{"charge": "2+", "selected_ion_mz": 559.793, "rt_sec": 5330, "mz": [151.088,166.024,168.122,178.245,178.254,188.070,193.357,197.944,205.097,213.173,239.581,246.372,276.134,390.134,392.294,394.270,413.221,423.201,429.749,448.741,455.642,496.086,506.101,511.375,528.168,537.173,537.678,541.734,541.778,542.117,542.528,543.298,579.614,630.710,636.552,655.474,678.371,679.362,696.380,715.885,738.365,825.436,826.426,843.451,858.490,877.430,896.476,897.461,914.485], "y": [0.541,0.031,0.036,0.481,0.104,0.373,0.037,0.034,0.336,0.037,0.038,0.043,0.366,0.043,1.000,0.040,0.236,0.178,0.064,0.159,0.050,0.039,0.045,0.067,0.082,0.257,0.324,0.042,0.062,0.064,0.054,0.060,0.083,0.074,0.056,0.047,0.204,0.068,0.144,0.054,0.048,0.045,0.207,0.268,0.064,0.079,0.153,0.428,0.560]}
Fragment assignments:
205.097 → y1
276.134 → y2
413.221 → b7-18^2
423.201 → y3
448.741 → b8-18^2
678.371 → b6-18
696.380 → b6
825.436 → b7-18
826.426 → b7-17
843.451 → b7
877.430 → y7
896.476 → b8-18
897.461 → b8-17
914.485 → b8
Possible identities:
1. QIFHGLFAW | 0.99
PTMs: none
Calculated mass: 1117.5709 Da
Intensity explained: 43%
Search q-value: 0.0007
Protein match: Fanconi anemia group D2 protein (FANCD2, Q9BXW9)
Observed mass: 1117.571 Da

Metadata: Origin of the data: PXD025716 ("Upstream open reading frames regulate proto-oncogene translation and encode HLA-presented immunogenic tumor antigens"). Sample from Homo sapiens. The sample: material: CD34-enriched hematopoietic progenitor cells from mobilized blood; clinical group: benign (no hematological malignancy); extract: HLA class I peptides (W6/32 immunoaffinity); method: nano-LC-MS/MS, Orbitrap Fusion Lumos, CID, positive. Digestion: none; peptides measured without protease treatment. Fragmentation used: CID.